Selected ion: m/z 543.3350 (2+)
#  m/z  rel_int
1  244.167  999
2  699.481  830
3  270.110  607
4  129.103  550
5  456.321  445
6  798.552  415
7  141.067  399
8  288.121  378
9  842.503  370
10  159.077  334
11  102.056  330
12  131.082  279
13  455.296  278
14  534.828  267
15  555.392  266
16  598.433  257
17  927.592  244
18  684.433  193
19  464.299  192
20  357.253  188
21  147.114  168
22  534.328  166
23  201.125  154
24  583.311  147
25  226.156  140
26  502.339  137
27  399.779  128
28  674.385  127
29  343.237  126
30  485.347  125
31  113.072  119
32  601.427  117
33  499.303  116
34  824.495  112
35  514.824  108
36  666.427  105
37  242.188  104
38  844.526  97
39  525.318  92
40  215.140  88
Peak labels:
102.056  imm(E)
129.103  y1-H2O
131.082  a2
141.067  b2-H2O
147.114  y1
159.077  b2
201.125  internal VT
215.140  internal TL
226.156  y2-H2O
242.188  internal LK
244.167  y2
270.110  b3-H2O
288.121  b3
343.237  internal TLK
357.253  y3
399.779  y7++
455.296  y8-H2O++
456.321  internal TLKI
464.299  y8++
485.347  y4
514.824  y9++
534.328  precursor-H2O++
583.311  b6-H2O
598.433  y5
699.481  y6
798.552  y7
824.495  b8-H2O
842.503  b8
927.592  y8
ID: GTEVTLKIPK, very strong, 99%
Molecular formula: C49H88N12O15
Monoisotopic mass: 1084.6492 Da
Precursor error: +5.7 ppm
Intensity explained: 84%
Bonds covered: 9 of 9
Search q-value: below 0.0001
Protein: Chaperone protein DnaJ (dnaJ, A0A4P6HJZ5)
Protein positions: 131-140
Measured neutral mass: 1084.655 Da

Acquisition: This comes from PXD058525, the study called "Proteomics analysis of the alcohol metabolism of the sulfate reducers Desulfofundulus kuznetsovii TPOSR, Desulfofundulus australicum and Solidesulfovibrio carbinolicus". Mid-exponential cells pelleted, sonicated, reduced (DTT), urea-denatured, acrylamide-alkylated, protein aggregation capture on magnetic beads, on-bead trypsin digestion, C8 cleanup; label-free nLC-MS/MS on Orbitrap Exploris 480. Experimental condition: material: cells; genotype: wild type; treatment: electron donor: ethanol; dose: 20 mM; medium: sulfate basal medium with cobalt and vitamin B12; time: mid-exponential phase. The digestion used trypsin. The measurements used Orbitrap Exploris 480 as the mass spectrometer and HCD for fragmentation.